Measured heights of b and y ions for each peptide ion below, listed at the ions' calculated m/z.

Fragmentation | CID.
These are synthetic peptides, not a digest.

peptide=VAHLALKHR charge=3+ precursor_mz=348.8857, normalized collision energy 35
437.772,1000 [y7++]
473.291,510 [y8++]
308.172,200 [b3]
312.178,120 [y2]
369.243,110 [y6++]
171.113,70 [b2]
175.119,70 [y1]
156.593,50 [y2++]
435.769,50 [b8++]
440.273,30 [y3]
605.377,30 [b6]
624.394,30 [y5]
246.650,20 [b5++]
277.182,20 [y4++]
367.240,20 [b7++]
421.256,20 [b4]
492.293,20 [b5]
303.192,10 [b6++]
553.357,10 [y4]

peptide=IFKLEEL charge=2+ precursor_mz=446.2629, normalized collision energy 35
631.366,1000 [y5]
778.435,350 [y6]
760.424,300 [b6]
261.145,280 [y2]
380.716,150 [b6++]
389.255,60 [b3]
503.271,50 [y4]
132.102,40 [y1]
390.187,40 [y3]
502.339,20 [b4]

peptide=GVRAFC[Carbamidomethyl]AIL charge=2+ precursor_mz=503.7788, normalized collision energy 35
438.231,1000 [b8++]
762.372,190 [b7]
381.689,130 [b7++]
875.456,120 [b8]
475.268,80 [y8++]
476.254,70 [y4]
245.186,40 [y2]
691.334,40 [b6]
531.304,30 [b5]
313.198,20 [b3]
425.734,20 [y7++]
384.235,10 [b4]
694.359,10 [y6]

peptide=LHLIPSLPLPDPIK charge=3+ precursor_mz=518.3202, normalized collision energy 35
390.237,1000 [y7++]
774.487,400 [b7]
779.466,290 [y7]
387.747,200 [b7++]
569.329,180 [y5]
436.274,100 [b8++]
492.816,70 [b9++]
661.403,70 [b6]
364.234,30 [b3]
446.779,30 [y8++]
682.413,30 [y6]
357.250,20 [y3]
477.318,20 [b4]
331.205,10 [b6++]